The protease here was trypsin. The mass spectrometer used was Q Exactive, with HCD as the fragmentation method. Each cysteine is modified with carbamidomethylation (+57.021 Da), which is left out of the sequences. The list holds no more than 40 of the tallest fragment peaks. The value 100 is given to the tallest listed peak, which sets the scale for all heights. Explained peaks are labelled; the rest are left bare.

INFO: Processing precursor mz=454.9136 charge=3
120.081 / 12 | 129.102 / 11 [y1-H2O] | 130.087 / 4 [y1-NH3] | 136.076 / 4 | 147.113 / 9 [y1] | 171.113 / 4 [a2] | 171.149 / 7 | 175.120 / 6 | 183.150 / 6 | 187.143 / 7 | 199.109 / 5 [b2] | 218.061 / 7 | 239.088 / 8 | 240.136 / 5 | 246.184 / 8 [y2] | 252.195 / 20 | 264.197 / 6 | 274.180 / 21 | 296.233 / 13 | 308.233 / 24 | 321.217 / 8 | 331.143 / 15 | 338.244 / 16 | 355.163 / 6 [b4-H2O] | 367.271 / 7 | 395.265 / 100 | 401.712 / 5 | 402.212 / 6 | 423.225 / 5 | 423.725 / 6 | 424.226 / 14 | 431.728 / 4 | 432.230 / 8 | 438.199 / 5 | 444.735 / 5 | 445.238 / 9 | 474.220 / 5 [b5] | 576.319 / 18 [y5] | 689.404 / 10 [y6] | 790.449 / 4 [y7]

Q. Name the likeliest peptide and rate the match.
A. {"TPSSTVTLGCLVK": "99%"}